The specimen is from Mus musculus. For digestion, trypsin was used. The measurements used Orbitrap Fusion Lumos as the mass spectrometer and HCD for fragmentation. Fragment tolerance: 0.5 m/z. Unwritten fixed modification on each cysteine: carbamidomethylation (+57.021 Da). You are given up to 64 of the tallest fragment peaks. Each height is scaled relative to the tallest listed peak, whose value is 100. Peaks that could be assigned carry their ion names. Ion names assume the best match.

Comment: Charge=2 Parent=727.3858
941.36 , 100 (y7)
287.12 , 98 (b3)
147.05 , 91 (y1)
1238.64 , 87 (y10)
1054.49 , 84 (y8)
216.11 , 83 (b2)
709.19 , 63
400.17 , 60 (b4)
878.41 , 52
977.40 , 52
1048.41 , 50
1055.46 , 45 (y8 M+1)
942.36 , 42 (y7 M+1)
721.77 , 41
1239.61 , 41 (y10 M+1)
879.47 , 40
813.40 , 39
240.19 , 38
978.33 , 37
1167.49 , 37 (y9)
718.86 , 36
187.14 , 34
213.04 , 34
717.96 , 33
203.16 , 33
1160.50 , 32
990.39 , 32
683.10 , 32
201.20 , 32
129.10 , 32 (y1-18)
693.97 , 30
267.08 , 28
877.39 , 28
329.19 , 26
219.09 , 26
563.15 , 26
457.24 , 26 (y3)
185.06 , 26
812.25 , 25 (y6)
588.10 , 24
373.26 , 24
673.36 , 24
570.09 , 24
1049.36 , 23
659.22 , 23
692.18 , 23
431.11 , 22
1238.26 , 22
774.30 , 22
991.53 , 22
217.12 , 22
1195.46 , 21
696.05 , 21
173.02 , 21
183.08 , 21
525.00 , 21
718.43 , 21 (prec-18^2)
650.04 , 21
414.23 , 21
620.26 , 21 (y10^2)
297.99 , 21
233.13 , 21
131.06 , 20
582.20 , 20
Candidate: SQALIEELLM[Oxidation]YK
Certainty: 0.99
Modifications: oxidation on M10 | Elemental formula: C65H108N14O21S | Precursor mass error: +2.5 ppm | Cleavages seen: 7 of 11 | Protein's organism: Mus musculus | Measured neutral mass: 1452.757 Da | Residues the ladder does not order: S1-Q2, E7-L9, M10-Y11